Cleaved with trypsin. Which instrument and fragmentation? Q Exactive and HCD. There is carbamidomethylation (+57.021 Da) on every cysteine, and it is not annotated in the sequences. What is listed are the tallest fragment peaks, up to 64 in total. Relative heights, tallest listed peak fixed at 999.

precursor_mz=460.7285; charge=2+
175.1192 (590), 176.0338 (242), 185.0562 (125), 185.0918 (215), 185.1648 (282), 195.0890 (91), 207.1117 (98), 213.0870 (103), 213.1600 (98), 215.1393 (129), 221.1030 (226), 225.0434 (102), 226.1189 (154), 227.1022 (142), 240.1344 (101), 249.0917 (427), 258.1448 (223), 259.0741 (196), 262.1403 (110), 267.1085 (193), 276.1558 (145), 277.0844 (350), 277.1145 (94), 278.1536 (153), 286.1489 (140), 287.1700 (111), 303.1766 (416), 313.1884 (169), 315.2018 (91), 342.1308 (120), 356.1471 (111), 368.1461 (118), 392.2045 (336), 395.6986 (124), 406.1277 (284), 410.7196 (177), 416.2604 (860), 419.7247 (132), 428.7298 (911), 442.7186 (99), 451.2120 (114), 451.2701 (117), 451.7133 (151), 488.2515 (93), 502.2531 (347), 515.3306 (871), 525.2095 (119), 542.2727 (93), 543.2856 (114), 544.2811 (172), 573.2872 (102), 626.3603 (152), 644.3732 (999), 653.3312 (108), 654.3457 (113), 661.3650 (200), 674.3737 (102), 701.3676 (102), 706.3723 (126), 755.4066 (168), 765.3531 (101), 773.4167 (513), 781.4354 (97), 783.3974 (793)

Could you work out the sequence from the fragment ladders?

Converting the precursor at m/z 460.7285 (2+) to neutral mass gives 919.442 Da.

The y series goes from the C-terminus, and its starting value is water plus a proton (19.018):
y1 175.1192: +156.1014 = R
y2 303.1766: +128.0574 = Q
y3 416.2604: +113.0838 = L/I
y4 515.3306: +99.0702 = V
y5 644.3732: +129.0426 = E
y6 773.4167: +129.0435 = E
The whole peptide (MH+) lies 147.03 above the last y ion, matching M(+15.99)

b-ion ladder, read starting at the N-terminus, from a single proton (1.007):
b2 277.0844: +276.0771 = a gap consistent with E + M(+15.99)
b3 406.1277: +129.0433 = E

The spectrum matches M[Oxidation]EEVLQR, whose calculated mass is 919.443 Da. Note that the steps do not separate L from I.

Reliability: 99%
Peak assignments:
644.3732 y5
428.7298 precursor-CH4SO++
515.3306 y4
416.2604 y3
175.1192 y1
773.4167 y6
249.0917 a2
303.1766 y2
277.0844 b2
406.1277 b3
185.1648 int. VL-CO
259.0741 b2-H2O
755.4066 y6-H2O
626.3603 y5-H2O
286.1489 y2-NH3
342.1308 b3-CH4SO
213.0870 b2-CH4SO
213.1600 int. VL